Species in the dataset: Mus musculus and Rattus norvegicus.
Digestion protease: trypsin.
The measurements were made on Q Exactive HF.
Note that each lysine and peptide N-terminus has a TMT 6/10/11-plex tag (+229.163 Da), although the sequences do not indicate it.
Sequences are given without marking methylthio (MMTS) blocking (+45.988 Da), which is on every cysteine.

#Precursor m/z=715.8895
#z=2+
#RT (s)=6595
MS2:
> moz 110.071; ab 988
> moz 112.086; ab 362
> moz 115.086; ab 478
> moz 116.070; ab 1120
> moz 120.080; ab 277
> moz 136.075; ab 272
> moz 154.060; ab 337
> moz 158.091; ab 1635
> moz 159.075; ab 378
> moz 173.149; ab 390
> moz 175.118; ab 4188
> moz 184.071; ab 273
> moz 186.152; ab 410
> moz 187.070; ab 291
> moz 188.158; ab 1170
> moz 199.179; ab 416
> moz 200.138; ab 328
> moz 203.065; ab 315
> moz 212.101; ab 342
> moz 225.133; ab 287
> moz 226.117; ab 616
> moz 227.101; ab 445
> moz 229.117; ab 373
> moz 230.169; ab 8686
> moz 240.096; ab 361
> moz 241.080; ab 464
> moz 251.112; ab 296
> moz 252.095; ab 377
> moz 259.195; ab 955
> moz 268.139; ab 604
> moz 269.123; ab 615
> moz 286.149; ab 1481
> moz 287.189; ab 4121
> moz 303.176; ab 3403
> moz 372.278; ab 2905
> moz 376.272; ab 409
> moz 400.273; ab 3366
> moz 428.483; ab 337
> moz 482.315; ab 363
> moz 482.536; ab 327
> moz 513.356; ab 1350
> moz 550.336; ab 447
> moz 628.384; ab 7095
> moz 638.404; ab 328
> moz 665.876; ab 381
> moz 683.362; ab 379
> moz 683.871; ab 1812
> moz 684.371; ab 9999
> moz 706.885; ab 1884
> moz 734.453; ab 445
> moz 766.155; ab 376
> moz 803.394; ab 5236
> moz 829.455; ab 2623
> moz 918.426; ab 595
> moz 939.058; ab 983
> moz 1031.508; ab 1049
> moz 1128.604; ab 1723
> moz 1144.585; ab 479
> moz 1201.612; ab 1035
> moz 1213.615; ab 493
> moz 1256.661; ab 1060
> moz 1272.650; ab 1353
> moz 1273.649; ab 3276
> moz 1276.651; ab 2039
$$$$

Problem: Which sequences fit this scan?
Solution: GIIDSNIGEQR
Match confidence: near certain, 99%

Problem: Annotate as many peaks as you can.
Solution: 112.086 is imm(R-NH3), 158.091 is y1-NH3, 159.075 is int GE-CO, 175.118 is y1, 187.070 is int GE, 203.065 is int DS, 229.117 is int ID, 230.169 is cleaved tag, 259.195 is a1, 286.149 is y2-NH3, 287.189 is b1, 303.176 is y2, 372.278 is a2, 400.273 is b2, 513.356 is b3, 628.384 is b4, 706.885 is precursor-H2O++, 803.394 is y7, 829.455 is b6, 918.426 is y8, 1031.508 is y9, 1128.604 is b9, 1144.585 is y10, 1256.661 is b10

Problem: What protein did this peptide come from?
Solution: Plasma membrane calcium-transporting ATPase 4 (Atp2b4, Q64542, Rattus norvegicus), residues 767 to 777.

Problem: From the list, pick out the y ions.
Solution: y1, y2, y7, y8, y9 and y10.

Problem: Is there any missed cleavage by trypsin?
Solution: Count: 0.

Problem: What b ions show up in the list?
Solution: b1, b2, b3, b4, b6, b9 and b10.